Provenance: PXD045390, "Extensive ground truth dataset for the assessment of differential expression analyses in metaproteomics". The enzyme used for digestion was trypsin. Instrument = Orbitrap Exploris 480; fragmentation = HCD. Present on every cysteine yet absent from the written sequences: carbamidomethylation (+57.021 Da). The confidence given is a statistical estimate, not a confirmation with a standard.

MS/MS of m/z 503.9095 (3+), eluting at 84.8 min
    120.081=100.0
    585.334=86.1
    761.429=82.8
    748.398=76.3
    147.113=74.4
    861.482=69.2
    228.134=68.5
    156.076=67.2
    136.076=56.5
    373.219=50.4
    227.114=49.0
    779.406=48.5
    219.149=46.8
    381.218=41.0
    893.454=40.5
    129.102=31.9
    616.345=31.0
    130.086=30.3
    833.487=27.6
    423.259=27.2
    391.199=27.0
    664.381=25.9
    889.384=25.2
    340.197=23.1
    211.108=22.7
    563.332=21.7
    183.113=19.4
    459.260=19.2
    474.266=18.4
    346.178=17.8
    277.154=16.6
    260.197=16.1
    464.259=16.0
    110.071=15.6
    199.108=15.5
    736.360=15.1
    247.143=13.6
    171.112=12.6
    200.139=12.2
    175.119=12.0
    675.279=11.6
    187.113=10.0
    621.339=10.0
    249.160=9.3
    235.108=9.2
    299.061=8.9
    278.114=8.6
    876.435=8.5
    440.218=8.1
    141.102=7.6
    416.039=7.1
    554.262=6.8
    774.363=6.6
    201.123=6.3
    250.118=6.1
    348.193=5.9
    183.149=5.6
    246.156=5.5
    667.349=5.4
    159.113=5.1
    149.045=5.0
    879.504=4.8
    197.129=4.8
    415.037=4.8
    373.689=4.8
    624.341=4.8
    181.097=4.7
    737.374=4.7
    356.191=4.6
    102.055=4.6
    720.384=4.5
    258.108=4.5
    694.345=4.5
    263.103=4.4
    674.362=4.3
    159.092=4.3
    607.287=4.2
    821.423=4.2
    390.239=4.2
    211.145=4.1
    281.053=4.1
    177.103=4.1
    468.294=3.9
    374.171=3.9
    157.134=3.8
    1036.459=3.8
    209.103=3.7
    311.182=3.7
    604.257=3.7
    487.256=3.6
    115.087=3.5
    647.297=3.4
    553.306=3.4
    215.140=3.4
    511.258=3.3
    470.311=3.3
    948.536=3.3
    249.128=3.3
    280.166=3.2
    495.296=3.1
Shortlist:
1. FGFHDAVDFTPTR: secure, 99%
Formula: C70H96N18O20 | Calculated mass: 1508.7048 Da | Mass error: +1.2 ppm | Matched intensity: 17% | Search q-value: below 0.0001 | Residues whose order the peaks leave open: F1-H4, P11-T12
Marked peaks:
imm H 110.071
imm F 120.081
y(1) 175.119
a(2) 177.103
y(3)++ 187.113
y(3)-NH3 356.191
y(3) 373.219
y(4) 474.266
y(9)++ 511.258
b(5) 604.257
y(5) 621.339
a(6) 647.297
b(6) 675.279
y(6) 736.360
b(7) 774.363
b(8) 889.384
b(9) 1036.459